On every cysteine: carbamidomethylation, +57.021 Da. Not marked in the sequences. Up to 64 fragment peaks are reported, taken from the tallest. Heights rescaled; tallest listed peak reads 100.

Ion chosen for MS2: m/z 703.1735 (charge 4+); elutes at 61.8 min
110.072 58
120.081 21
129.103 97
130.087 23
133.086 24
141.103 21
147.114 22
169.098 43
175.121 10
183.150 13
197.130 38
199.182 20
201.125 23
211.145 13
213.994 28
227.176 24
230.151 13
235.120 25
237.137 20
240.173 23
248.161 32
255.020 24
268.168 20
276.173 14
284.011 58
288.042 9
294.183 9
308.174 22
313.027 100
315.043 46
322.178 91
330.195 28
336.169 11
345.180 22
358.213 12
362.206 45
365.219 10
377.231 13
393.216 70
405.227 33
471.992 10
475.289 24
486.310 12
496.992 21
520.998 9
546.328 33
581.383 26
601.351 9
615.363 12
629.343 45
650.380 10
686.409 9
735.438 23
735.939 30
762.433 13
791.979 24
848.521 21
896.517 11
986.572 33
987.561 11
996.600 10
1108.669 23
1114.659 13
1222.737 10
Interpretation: (-17.03)-QLPAVHPIFKLLVAHVRFTIAINTK (confidence 0.99)
Theoretical neutral mass: 2808.6531 Da
Precursor error: +4.2 ppm
Explained intensity: 53%
Backbone bonds with an ion: 12 of 24
Protein: Polyunsaturated fatty acid 5-lipoxygenase (ALOX5, P09917)
Location: 386-410
Taxon: Homo sapiens
Interpreted peaks: 110.072 imm(H) | 120.081 imm(F) | 129.103 y1-H2O | 130.087 y1-NH3 | 147.114 y1 | 197.130 a2 | 230.151 y2-H2O | 248.161 y2 | 268.168 internal PAV | 294.183 a3 | 308.174 internal AVH | 322.178 b3 | 345.180 y3-NH3 | 358.213 internal PIF | 362.206 y3 | 365.219 a4 | 393.216 b4 | 405.227 internal RFT | 475.289 y4 | 486.310 internal PIFK | 546.328 y5 | 601.351 a6 | 615.363 internal PAVHPI | 629.343 b6 | 650.380 y11++ | 735.438 y13++ | 735.939 y13++ 13C | 791.979 y14++ | 848.521 y15++ | 1114.659 b10

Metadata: The sample is from Homo sapiens. Protein digestion was performed with trypsin. Fragment ions were generated by HCD.